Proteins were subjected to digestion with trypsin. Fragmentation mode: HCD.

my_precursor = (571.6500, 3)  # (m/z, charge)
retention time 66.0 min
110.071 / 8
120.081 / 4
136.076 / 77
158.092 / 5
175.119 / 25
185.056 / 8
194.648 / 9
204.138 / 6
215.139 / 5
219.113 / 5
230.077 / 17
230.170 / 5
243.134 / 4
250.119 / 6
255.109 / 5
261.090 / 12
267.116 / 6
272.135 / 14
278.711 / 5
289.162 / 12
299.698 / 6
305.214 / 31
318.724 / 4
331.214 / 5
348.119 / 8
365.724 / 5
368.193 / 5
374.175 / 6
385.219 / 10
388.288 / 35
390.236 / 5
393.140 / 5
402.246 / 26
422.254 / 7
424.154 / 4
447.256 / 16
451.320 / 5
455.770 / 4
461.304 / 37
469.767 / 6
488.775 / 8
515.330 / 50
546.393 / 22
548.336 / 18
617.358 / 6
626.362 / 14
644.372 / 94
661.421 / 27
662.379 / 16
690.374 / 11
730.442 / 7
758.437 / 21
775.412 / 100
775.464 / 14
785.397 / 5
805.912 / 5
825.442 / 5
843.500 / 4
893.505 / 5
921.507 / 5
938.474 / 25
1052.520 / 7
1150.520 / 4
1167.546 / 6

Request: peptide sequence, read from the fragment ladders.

Precursor m/z 571.6500, charge 3+, neutral mass 1711.928 Da.

y series, read from the C-terminus, starting from water plus a proton (19.018):
y1 175.119: +156.101 = R
y2 289.162: +114.043 = N
y3 402.246: +113.084 = L/I
y4 515.330: +113.084 = L/I
y5 644.372: +129.042 = E
y6 775.412: +131.040 = M
y7 938.474: +163.062 = Y
y8 1052.520: +114.046 = N
y9 1167.546: +115.026 = D
Subtract the last y ion from the whole peptide (MH+): 545.39 = a gap consistent with K(+304.21) + L/I

b series, N-terminal residue first, counted from a proton (1.007):
b2 546.393: +545.386 = a gap consistent with K(+304.21) + L/I
b3 661.421: +115.028 = D
b4 775.464: +114.043 = N

Partial sequence: <gap 545.386>DNYMELLNR. L is written for L/I.

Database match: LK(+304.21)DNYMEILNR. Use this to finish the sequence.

LK(+304.21) accounts for the 545.386 gap (calc. 545.386).
Calculated mass 1711.925 Da; observed 1711.928 Da.

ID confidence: 99%
What each peak is: Y immonium (136.076) | y1-NH3+ (158.092) | y1+ (175.119) | int EI-CO (215.139) | int DN (230.077) | int EI (243.134) | int ME (261.090) | y2-NH3+ (272.135) | y2+ (289.162) | cleaved tag (305.214) | b3++ (331.214) | int MEI (374.175) | y3-NH3+ (385.219) | int DNY (393.140) | y3+ (402.246) | int YME (424.154) | b5++ (469.767) | y4+ (515.330) | b2+ (546.393) | int K(+304.21)D (548.336) | y5-H2O+ (626.362) | y5+ (644.372) | b3+ (661.421) | int K(+304.21)DN (662.379) | b4-NH3+ (758.437) | y6+ (775.412) | b4+ (775.464) | int K(+304.21)DNY (825.442) | b5-NH3+ (921.507) | y7+ (938.474) | y8+ (1052.520) | y9-NH3+ (1150.520) | y9+ (1167.546)